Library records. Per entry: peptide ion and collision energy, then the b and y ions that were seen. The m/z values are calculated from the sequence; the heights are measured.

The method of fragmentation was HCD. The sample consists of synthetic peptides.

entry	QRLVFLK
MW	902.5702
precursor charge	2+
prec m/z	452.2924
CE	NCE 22
│ peak_mz │ RelativeIntensity │ ion │
│ 147.11 │ 54 │ y1 │
│ 260.20 │ 17 │ y2 │
│ 322.70 │ 8 │ b5^2 │
│ 379.24 │ 4 │ b6^2 │
│ 407.27 │ 10 │ y3 │
│ 497.32 │ 18 │ b4 │
│ 506.33 │ 2 │ y4 │
│ 619.42 │ 2 │ y5 │
│ 644.39 │ 65 │ b5 │
│ 757.47 │ 100 │ b6 │

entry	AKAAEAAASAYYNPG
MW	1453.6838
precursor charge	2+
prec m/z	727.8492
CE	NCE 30
│ peak_mz │ RelativeIntensity │ ion │
│ 173.09 │ 100 │ y2 │
│ 200.14 │ 2 │ b2 │
│ 271.18 │ 1 │ b3 │
│ 287.14 │ 11 │ y3 │
│ 342.21 │ 2 │ b4 │
│ 342.69 │ 1 │ b8^2 │
│ 386.20 │ 1 │ b9^2 │
│ 421.72 │ 1 │ b10^2 │
│ 450.20 │ 1 │ y4 │
│ 471.26 │ 3 │ b5 │
│ 503.25 │ 1 │ b11^2 │
│ 542.29 │ 4 │ b6 │
│ 584.79 │ 1 │ b12^2 │
│ 613.33 │ 5 │ b7 │
│ 641.81 │ 1 │ b13^2 │
│ 684.37 │ 6 │ b8 │
│ 690.33 │ 1 │ b14^2 │
│ 771.40 │ 4 │ b9 │
│ 842.44 │ 9 │ b10 │
│ 1005.50 │ 12 │ b11 │
│ 1168.56 │ 7 │ b12 │
│ 1282.61 │ 12 │ b13 │

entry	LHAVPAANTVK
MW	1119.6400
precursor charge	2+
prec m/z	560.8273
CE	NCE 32
│ peak_mz │ RelativeIntensity │ ion │
│ 147.11 │ 7 │ y1 │
│ 246.18 │ 3 │ y2 │
│ 251.15 │ 100 │ b2 │
│ 322.19 │ 75 │ b3 │
│ 330.70 │ 1 │ b7^2 │
│ 347.23 │ 4 │ y3 │
│ 387.72 │ 1 │ b8^2 │
│ 421.26 │ 23 │ b4 │
│ 438.24 │ 2 │ b9^2 │
│ 461.27 │ 5 │ y4 │
│ 504.29 │ 45 │ y10^2 │
│ 518.31 │ 1 │ b5 │
│ 532.31 │ 5 │ y5 │
│ 589.35 │ 1 │ b6 │
│ 603.35 │ 3 │ y6 │
│ 660.38 │ 2 │ b7 │
│ 700.40 │ 100 │ y7 │
│ 774.43 │ 2 │ b8 │
│ 799.47 │ 27 │ y8 │
│ 870.50 │ 72 │ y9 │
│ 875.47 │ 3 │ b9 │
│ 974.54 │ 1 │ b10 │
│ 1007.56 │ 1 │ y10 │

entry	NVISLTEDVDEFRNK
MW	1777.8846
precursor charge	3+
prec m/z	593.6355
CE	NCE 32
│ peak_mz │ RelativeIntensity │ ion │
│ 147.11 │ 8 │ y1 │
│ 214.12 │ 80 │ b2 │
│ 261.16 │ 4 │ y2 │
│ 327.20 │ 14 │ b3 │
│ 417.26 │ 11 │ y3 │
│ 454.24 │ 7 │ y7^2 │
│ 511.75 │ 10 │ y8^2 │
│ 564.33 │ 25 │ y4 │
│ 576.27 │ 19 │ y9^2 │
│ 626.79 │ 67 │ y10^2 │
│ 683.34 │ 42 │ y11^2 │
│ 693.37 │ 38 │ y5 │
│ 726.85 │ 97 │ y12^2 │
│ 783.39 │ 100 │ y13^2 │
│ 808.39 │ 51 │ y6 │
│ 907.46 │ 36 │ y7 │
│ 1022.49 │ 51 │ y8 │
│ 1151.53 │ 38 │ y9 │
│ 1252.58 │ 47 │ y10 │
│ 1365.66 │ 8 │ y11 │

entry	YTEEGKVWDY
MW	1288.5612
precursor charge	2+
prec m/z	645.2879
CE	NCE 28
│ peak_mz │ RelativeIntensity │ ion │
│ 182.08 │ 48 │ y1 │
│ 265.12 │ 76 │ b2 │
│ 297.11 │ 46 │ y2 │
│ 394.16 │ 9 │ b3 │
│ 483.19 │ 14 │ y3 │
│ 523.20 │ 9 │ b4 │
│ 554.75 │ 14 │ b9^2 │
│ 563.76 │ 6 │ y9^2 │
│ 580.22 │ 4 │ b5 │
│ 582.26 │ 2 │ y4 │
│ 708.32 │ 10 │ b6 │
│ 710.35 │ 8 │ y5 │
│ 767.37 │ 55 │ y6 │
│ 807.39 │ 32 │ b7 │
│ 896.41 │ 53 │ y7 │
│ 993.47 │ 23 │ b8 │
│ 1025.46 │ 100 │ y8 │
│ 1108.49 │ 33 │ b9 │
│ 1126.51 │ 50 │ y9 │

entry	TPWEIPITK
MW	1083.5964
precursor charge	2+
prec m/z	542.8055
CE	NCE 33
│ peak_mz │ RelativeIntensity │ ion │
│ 147.11 │ 24 │ y1 │
│ 199.11 │ 27 │ b2 │
│ 248.16 │ 28 │ y2 │
│ 385.19 │ 7 │ b3 │
│ 443.76 │ 11 │ y7^2 │
│ 458.30 │ 52 │ y4 │
│ 492.28 │ 100 │ y8^2 │
│ 514.23 │ 11 │ b4 │
│ 571.38 │ 19 │ y5 │
│ 627.31 │ 13 │ b5 │
│ 700.42 │ 29 │ y6 │
│ 724.37 │ 3 │ b6 │
│ 837.45 │ 4 │ b7 │
│ 886.50 │ 34 │ y7 │
│ 983.56 │ 4 │ y8 │

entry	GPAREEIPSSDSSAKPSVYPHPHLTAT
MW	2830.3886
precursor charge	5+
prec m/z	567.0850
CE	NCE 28
│ peak_mz │ RelativeIntensity │ ion │
│ 120.07 │ 20 │ y1 │
│ 155.08 │ 3 │ b2 │
│ 191.10 │ 9 │ y2 │
│ 226.12 │ 2 │ b3 │
│ 292.15 │ 8 │ y3 │
│ 320.66 │ 10 │ b6^2 │
│ 377.20 │ 13 │ b7^2 │
│ 382.22 │ 7 │ b4 │
│ 425.72 │ 2 │ b8^2 │
│ 437.23 │ 6 │ y8^2 │
│ 469.24 │ 6 │ b9^2 │
│ 511.26 │ 4 │ b5 │
│ 542.29 │ 2 │ y5 │
│ 566.28 │ 3 │ b17^3 │
│ 599.30 │ 3 │ b18^3 │
│ 639.35 │ 14 │ y6 │
│ 640.30 │ 100 │ b6 │
│ 660.34 │ 7 │ y12^2 │
│ 661.33 │ 9 │ y19^3 │
│ 693.68 │ 40 │ y20^3 │
│ 753.39 │ 58 │ b7 │
│ 776.40 │ 2 │ y7 │
│ 846.94 │ 5 │ y16^2 │
│ 847.42 │ 5 │ b24^3 │
│ 873.46 │ 15 │ y8 │
│ 947.97 │ 11 │ y18^2 │
│ 991.48 │ 12 │ y19^2 │
│ 1036.52 │ 5 │ y9 │
│ 1222.62 │ 2 │ y11 │
│ 1319.67 │ 6 │ y12 │

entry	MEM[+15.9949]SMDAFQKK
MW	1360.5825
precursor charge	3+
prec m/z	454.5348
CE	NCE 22
│ peak_mz │ RelativeIntensity │ ion │
│ 147.11 │ 8 │ y1 │
│ 261.09 │ 29 │ b2 │
│ 275.67 │ 4 │ y4^2 │
│ 311.19 │ 21 │ y5^2 │
│ 403.27 │ 4 │ y3 │
│ 477.74 │ 12 │ y8^2 │
│ 550.33 │ 5 │ y4 │
│ 551.26 │ 100 │ y9^2 │
│ 615.78 │ 100 │ y10^2 │
│ 621.37 │ 8 │ y5 │
│ 736.40 │ 5 │ y6 │
│ 741.23 │ 5 │ b6 │

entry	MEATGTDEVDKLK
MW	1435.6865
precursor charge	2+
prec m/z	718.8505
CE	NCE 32
│ peak_mz │ RelativeIntensity │ ion │
│ 147.11 │ 19 │ y1 │
│ 260.20 │ 12 │ y2 │
│ 261.09 │ 100 │ b2 │
│ 332.13 │ 38 │ b3 │
│ 388.29 │ 20 │ y3 │
│ 433.18 │ 5 │ b4 │
│ 474.26 │ 2 │ y8^2 │
│ 502.77 │ 7 │ y9^2 │
│ 503.32 │ 12 │ y4 │
│ 553.29 │ 17 │ y10^2 │
│ 588.81 │ 23 │ y11^2 │
│ 602.39 │ 10 │ y5 │
│ 653.33 │ 12 │ y12^2 │
│ 706.27 │ 2 │ b7 │
│ 731.43 │ 13 │ y6 │
│ 846.46 │ 16 │ y7 │
│ 947.50 │ 13 │ y8 │
│ 1004.53 │ 58 │ y9 │
│ 1105.57 │ 40 │ y10 │
│ 1176.61 │ 46 │ y11 │
│ 1290.59 │ 4 │ b12 │
│ 1305.65 │ 8 │ y12 │

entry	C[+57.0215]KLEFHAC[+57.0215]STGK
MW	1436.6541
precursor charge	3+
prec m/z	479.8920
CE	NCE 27
│ peak_mz │ RelativeIntensity │ ion │
│ 147.11 │ 13 │ y1 │
│ 204.13 │ 11 │ y2 │
│ 289.13 │ 14 │ b2 │
│ 305.18 │ 4 │ y3 │
│ 312.14 │ 4 │ y6^2 │
│ 339.67 │ 1 │ b5^2 │
│ 380.67 │ 25 │ y7^2 │
│ 392.21 │ 7 │ y4 │
│ 402.22 │ 8 │ b3 │
│ 408.20 │ 28 │ b6^2 │
│ 443.72 │ 9 │ b7^2 │
│ 454.21 │ 56 │ y8^2 │
│ 518.73 │ 17 │ y9^2 │
│ 523.73 │ 9 │ b8^2 │
│ 531.26 │ 15 │ b4 │
│ 552.24 │ 24 │ y5 │
│ 567.25 │ 4 │ b9^2 │
│ 575.27 │ 100 │ y10^2 │
│ 617.77 │ 4 │ b10^2 │
│ 623.28 │ 63 │ y6 │
│ 639.32 │ 13 │ y11^2 │
│ 646.28 │ 11 │ b11^2 │
│ 678.33 │ 9 │ b5 │
│ 760.34 │ 8 │ y7 │
│ 815.39 │ 2 │ b6 │
│ 886.42 │ 1 │ b7 │
│ 907.41 │ 4 │ y8 │
│ 1036.45 │ 1 │ y9 │
│ 1046.45 │ 1 │ b8 │

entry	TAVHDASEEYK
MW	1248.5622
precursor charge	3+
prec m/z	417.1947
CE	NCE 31
│ peak_mz │ RelativeIntensity │ ion │
│ 147.11 │ 19 │ y1 │
│ 173.09 │ 13 │ b2 │
│ 205.11 │ 2 │ b4^2 │
│ 262.63 │ 5 │ b5^2 │
│ 298.15 │ 1 │ b6^2 │
│ 310.18 │ 39 │ y2 │
│ 328.15 │ 1 │ y5^2 │
│ 341.66 │ 1 │ b7^2 │
│ 409.22 │ 3 │ b4 │
│ 439.22 │ 8 │ y3 │
│ 489.71 │ 100 │ y8^2 │
│ 524.25 │ 4 │ b5 │
│ 539.25 │ 26 │ y9^2 │
│ 568.26 │ 6 │ y4 │
│ 574.76 │ 30 │ y10^2 │
│ 595.28 │ 3 │ b6 │
│ 655.29 │ 13 │ y5 │
│ 682.32 │ 2 │ b7 │
│ 726.33 │ 13 │ y6 │
│ 811.36 │ 2 │ b8 │
│ 841.36 │ 35 │ y7 │
│ 940.40 │ 1 │ b9 │
│ 978.42 │ 8 │ y8 │

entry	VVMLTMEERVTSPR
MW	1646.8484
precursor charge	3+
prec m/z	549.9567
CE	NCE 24
│ peak_mz │ RelativeIntensity │ ion │
│ 175.12 │ 1 │ y1 │
│ 199.14 │ 16 │ b2 │
│ 330.18 │ 4 │ b3 │
│ 358.21 │ 1 │ y6^2 │
│ 422.74 │ 2 │ y7^2 │
│ 443.27 │ 1 │ b4 │
│ 460.25 │ 1 │ y4 │
│ 487.26 │ 1 │ y8^2 │
│ 552.78 │ 4 │ y9^2 │
│ 559.32 │ 2 │ y5 │
│ 603.30 │ 22 │ y10^2 │
│ 645.33 │ 2 │ b11^2 │
│ 659.84 │ 24 │ y11^2 │
│ 725.36 │ 100 │ y12^2 │
│ 774.90 │ 10 │ y13^2 │